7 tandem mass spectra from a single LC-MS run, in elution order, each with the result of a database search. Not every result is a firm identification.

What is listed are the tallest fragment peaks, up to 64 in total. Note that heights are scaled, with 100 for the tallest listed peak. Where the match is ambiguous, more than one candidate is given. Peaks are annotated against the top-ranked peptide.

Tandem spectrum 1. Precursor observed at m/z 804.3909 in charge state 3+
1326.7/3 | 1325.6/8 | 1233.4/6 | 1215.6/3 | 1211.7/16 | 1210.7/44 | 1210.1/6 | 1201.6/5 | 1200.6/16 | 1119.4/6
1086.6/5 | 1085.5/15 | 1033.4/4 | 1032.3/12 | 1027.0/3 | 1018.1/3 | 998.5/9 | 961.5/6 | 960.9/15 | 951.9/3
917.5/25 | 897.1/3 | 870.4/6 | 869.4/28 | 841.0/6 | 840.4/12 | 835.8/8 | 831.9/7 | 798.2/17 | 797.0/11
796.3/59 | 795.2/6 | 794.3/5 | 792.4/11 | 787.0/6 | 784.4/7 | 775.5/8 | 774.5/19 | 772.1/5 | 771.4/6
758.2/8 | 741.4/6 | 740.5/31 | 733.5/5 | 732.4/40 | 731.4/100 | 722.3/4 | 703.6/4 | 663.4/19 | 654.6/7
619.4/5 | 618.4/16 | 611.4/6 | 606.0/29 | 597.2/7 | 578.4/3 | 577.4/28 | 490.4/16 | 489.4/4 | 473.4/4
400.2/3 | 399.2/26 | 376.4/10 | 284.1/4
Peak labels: y1 +K[TMT6plex] (376.4); y2 +N (490.4); y3 +S (577.4); y4 +Y (740.5); y5 +E (869.4); y6 +E (998.5); y8 +PD (1210.7); y8(2+) (606.0); y9 +D (1325.6); y9(2+) (663.4); y13(2+) (840.4); y14(2+) +L (897.1); b3 +[TMT6plex]-TTG (489.4); b4 +E (618.4); b5 +L (731.4); b9 (1085.5); b10 +D (1200.6); b13(2+) +PDE (771.4); b15(2+) +EY (917.5); b16(2+) +S (960.9); b17(2+) +N (1018.1); b6-H2O (784.4); a6 (774.5); precursor-H2O(3+) (798.2); y3 13C (578.4); b4 13C (619.4); b5 13C (732.4); y4 13C (741.4); y5 13C (870.4); b9 13C (1086.6); b10 13C (1201.6); y8 13C (1211.7); y9 13C (1326.7)
Best match: [TMT6plex]-TTGELAPGEDPDEEYSNK[TMT6plex] isolated at M+1
Confidence: 0.99
Alternative assignments: n/a
Intensity explained: 69%; From protein: Si:ch211-210c8.7 (A0A671VET9)

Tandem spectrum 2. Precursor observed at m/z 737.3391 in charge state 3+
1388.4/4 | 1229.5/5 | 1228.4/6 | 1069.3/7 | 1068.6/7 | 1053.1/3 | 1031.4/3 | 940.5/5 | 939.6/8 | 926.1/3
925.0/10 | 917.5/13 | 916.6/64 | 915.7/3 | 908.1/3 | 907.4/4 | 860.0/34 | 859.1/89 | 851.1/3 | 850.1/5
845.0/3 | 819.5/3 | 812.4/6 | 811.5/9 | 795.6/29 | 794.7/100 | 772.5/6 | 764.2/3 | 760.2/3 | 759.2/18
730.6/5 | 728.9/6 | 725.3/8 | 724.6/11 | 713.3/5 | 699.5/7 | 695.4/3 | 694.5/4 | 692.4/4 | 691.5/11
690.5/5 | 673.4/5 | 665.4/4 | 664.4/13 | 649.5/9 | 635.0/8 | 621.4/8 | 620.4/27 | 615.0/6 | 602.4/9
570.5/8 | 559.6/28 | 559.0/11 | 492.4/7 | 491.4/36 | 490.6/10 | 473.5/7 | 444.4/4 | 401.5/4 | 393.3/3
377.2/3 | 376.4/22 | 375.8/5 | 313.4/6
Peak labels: y1 +K[TMT6plex] (376.4); y3 +DE (620.4); y4 +A (691.5); y6 +FT (939.6); y9(2+) +SSD (615.0); y10(2+) +V (664.4); b6(2+) (491.4); b7 +S (1068.6); y3-H2O (602.4); y4-H2O (673.4); y1 13C (377.2); y3 13C (621.4); y4 13C (692.4); y6 13C (940.5)
Best match: [TMT6plex]-TDC[Carbamidomethyl]Q[Deamidated]M[Oxidation]VSSDFTADEK[TMT6plex] isolated at M+1
Confidence: 0.40
Alternative assignments: [TMT6plex]-TDC[Carbamidomethyl]QM[Oxidation]VSSDFTADEK[TMT6plex] isolated at M+2 0.15
The extra dalton could be deamidation or an isotope peak.

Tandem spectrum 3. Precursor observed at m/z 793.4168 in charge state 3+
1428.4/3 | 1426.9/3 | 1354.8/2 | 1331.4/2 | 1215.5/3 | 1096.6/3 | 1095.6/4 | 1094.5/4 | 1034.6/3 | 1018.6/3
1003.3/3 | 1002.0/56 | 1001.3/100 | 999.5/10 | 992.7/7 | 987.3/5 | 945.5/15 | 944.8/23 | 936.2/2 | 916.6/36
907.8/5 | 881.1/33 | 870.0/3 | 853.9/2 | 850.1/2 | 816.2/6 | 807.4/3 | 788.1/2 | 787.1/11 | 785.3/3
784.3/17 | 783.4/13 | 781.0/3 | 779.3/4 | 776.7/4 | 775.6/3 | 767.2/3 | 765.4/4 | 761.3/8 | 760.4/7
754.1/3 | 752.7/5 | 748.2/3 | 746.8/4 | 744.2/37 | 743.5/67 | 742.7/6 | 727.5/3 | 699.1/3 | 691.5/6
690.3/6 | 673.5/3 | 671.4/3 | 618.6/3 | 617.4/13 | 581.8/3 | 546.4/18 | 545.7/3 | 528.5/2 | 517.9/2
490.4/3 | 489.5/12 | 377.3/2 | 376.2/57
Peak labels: y1 +K[TMT6plex] (376.2); y2 +L (489.5); y3 +G (546.4); y4 +A (617.4); y7 +C[Carbamidomethyl]QE (1034.6); y8(2+) +Q (581.8); y13(2+) (853.9); b4 (671.4); b7 +QAE (999.5); b9 +SE (1215.5); b13(2+) (881.1); b14(2+) +A (916.6); b15(2+) +G (944.8); b16(2+) +L (1001.3); b11-H2O(2+) (743.5); b12-H2O(2+) (807.4); precursor-H2O(3+) (787.1); y1 13C (377.3); y2 13C (490.4)
Best match: [TMT6plex]-ISQIQAESEQC[Carbamidomethyl]QEAGLK[TMT6plex] isolated at M+1
Confidence: 0.99
Alternative assignments: n/a
Intensity explained: 58%; From protein: Outer dynein arm docking complex subunit 1 (odad1, A0A671W6X0)

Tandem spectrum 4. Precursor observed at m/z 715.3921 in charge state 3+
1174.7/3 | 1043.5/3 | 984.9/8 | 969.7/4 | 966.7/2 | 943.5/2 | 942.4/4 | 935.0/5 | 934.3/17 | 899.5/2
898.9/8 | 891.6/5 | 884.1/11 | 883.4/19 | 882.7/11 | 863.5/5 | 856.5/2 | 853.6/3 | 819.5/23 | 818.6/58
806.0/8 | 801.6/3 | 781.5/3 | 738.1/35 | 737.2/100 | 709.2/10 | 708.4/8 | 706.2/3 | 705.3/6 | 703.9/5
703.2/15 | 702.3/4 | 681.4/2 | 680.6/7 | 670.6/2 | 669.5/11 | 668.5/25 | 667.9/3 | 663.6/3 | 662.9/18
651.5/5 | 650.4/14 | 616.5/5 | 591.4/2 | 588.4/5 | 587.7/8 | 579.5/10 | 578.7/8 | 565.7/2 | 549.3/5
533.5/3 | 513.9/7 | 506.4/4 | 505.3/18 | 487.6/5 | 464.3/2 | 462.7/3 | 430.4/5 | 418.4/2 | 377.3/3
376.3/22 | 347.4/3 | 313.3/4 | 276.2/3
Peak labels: y2 +TR (276.2); y3 +A (347.4); y4 +A (418.4); b6 (856.5); b9(2+) +AVA (549.3); b11(2+) +NI (662.9); b14(2+) +TNA (806.0); b15(2+) +D (863.5); b18(2+) +AAT (984.9); b16(2+) or y18-H2O(2+) (898.9); precursor-H2O(3+) (709.2)
Best match: [TMT6plex]-VQNATLAVANITNADAATR isolated at M+1
Confidence: 0.90
Alternative assignments: n/a
Intensity explained: 12%; From protein: Stomatin (stom, A0A671YV09)

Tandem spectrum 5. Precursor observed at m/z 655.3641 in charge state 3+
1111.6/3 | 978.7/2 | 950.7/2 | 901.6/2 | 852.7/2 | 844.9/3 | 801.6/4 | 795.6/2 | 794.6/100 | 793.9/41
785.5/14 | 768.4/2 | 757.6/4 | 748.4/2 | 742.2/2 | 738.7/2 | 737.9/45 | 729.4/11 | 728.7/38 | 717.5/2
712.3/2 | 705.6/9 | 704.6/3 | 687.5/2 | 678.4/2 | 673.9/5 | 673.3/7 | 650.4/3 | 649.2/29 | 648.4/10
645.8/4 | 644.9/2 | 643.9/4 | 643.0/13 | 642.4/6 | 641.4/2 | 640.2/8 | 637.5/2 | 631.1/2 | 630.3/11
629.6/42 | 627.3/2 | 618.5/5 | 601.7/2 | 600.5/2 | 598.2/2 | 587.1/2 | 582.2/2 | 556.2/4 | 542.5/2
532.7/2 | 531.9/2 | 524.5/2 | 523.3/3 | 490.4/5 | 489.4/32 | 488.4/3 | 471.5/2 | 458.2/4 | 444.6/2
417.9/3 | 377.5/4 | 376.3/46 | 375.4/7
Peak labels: y1 +K[TMT6plex] (376.3); y2 +L (489.4); y3 +E (618.5); y4 +S (705.6); y7(2+) +PLF (531.9); b4 (642.4); b5 +D (757.6); b7 +SG (901.6); b9 +PL (1111.6); b10(2+) +F (629.6); b12(2+) +SE (737.9); b13(2+) +L (794.6); y3-H2O (600.5); y4-H2O (687.5); b13-H2O(2+) (785.5); precursor-H2O(3+) (649.2); y1 13C (377.5); y2 13C (490.4)
Best match: [TMT6plex]-VEPSDSGPLFSELK[TMT6plex] isolated at M+1
Confidence: 0.99
Alternative assignments: n/a
Intensity explained: 60%; From protein: non-specific serine/threonine protein kinase (VRK1, A0A671XG79)

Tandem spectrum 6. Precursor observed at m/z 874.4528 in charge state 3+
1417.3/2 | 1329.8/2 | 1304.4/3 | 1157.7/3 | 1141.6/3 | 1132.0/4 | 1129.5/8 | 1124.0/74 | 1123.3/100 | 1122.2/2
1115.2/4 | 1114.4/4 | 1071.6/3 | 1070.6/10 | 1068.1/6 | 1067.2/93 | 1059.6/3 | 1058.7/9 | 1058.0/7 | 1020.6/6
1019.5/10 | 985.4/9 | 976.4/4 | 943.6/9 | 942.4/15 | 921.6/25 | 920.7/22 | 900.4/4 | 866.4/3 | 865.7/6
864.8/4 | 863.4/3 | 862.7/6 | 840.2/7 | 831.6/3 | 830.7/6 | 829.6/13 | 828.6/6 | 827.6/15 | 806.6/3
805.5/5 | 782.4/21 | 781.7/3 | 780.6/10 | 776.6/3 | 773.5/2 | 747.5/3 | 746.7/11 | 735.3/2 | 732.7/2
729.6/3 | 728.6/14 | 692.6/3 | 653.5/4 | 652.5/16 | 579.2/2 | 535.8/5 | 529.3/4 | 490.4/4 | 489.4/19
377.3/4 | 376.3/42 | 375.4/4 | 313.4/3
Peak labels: y1 +K[TMT6plex] (376.3); y2 +L (489.4); y3 +Y (652.5); y4 +Q (780.6); y5 +Y (943.6); y6 +D (1058.7); y11(2+) (776.6); b6 (829.6); b9 +LGA (1070.6); b10 +S (1157.7); b12 +GD (1329.8); b13(2+) +Y (746.7); b14(2+) +A (782.4); b16(2+) +DY (921.6); b17(2+) +Q (985.4); b18(2+) +Y (1067.2); b19(2+) +L (1123.3); b14-H2O(2+) (773.5); y1 13C (377.3); y2 13C (490.4); y3 13C (653.5); y4 13C (781.7); b6 13C (830.7); y6 13C (1059.6); b9 13C (1071.6)
Best match: [TMT6plex]-VN[Deamidated]GNTILGASGDYADYQYLK[TMT6plex]
Confidence: 0.75
Alternative assignments: [TMT6plex]-VNGN[Deamidated]TILGASGDYADYQYLK[TMT6plex] 0.15
The peaks do not settle the modification site.

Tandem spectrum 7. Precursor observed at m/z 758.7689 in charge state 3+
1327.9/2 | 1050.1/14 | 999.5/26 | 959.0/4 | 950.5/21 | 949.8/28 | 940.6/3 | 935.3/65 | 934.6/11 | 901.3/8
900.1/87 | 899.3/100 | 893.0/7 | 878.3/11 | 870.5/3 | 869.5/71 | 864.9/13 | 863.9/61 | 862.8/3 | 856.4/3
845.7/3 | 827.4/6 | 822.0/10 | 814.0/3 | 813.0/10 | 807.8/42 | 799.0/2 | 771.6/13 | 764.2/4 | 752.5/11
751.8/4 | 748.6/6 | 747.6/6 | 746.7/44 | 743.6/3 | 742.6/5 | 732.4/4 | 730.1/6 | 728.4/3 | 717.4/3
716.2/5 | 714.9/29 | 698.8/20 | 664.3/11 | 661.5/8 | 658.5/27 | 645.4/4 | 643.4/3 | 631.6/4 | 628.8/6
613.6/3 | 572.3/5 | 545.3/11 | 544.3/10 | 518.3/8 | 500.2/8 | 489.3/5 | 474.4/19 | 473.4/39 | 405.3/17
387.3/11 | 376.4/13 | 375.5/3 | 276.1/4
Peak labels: y2 +TR (276.1); y3 +E (405.3); y4 +L (518.3); y6 +TL (732.4); y7 +L (845.7); b11(2+) (658.5); b12(2+) +L (714.9); b13(2+) +L (771.6); b14(2+) +T (822.0); b16(2+) +LL (935.3); b17(2+) +E (999.5); b18(2+) +T (1050.1); y3-H2O (387.3); y8-H2O (940.6); b14-H2O(2+) (813.0); b15-H2O(2+) (869.5); a3 (489.3); precursor-H2O(3+) (752.5)
Best match: [TMT6plex]-SEASIVNGTQVLLTLLETR isolated at M+1
Confidence: 0.99
Alternative assignments: n/a
Intensity explained: 33%; From protein: Protein phosphatase 6, regulatory subunit 2a (PPP6R2, A0A671Y9Z8)

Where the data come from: Organism of origin: Sparus aurata. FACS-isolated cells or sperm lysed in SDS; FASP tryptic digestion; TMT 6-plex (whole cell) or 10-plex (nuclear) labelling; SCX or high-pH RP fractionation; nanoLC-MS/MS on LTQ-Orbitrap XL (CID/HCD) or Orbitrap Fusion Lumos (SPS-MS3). The peptides result from digestion with trypsin. The data were collected using CID fragmentation. MS2 resolution: low (0.5 m/z tolerance).